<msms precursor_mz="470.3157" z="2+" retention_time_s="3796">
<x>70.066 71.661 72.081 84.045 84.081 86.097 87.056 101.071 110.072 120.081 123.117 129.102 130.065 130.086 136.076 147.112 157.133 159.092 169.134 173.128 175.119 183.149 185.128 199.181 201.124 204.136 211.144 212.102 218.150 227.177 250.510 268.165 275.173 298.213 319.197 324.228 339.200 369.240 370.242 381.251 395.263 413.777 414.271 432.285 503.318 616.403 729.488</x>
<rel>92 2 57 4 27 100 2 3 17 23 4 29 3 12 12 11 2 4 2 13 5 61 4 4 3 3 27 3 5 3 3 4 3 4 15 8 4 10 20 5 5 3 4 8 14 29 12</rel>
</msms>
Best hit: LPIIALTAK
Confidence in the match: very strong, 99%
Mods: none | Elemental formula: C45H82N10O11 | Precursor error: +0.4 ppm | Cleavages seen: 8 of 8 | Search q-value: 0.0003 | Measured neutral mass: 938.617 Da
Identified fragments: 70.066 Imm-P, 84.081 Imm-K-NH3, 86.097 Imm-L/I, 129.102 y1-H2O+, 130.086 y1-NH3+, 147.112 y1+, 157.133 internal IA-CO, 183.149 a2+, 185.128 internal IA, 199.181 internal II-CO, 201.124 y2-NH3+, 211.144 b2+, 218.150 y2+, 227.177 internal II, 298.213 internal IIA, 319.197 y3+, 324.228 b3+, 395.263 internal PIIA, 413.777 y8++, 414.271 y4-H2O+, 432.285 y4+, 503.318 y5+, 616.403 y6+, 729.488 y7+

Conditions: Organism of origin: Hyphomicrobium sp. MC8b. Experimental condition: strain: MC8b; material: cells; medium: mineral minimal medium; time: exponential phase; genome: PRJEB40967. For digestion, trypsin was used. Acquisition was done on Q Exactive HF.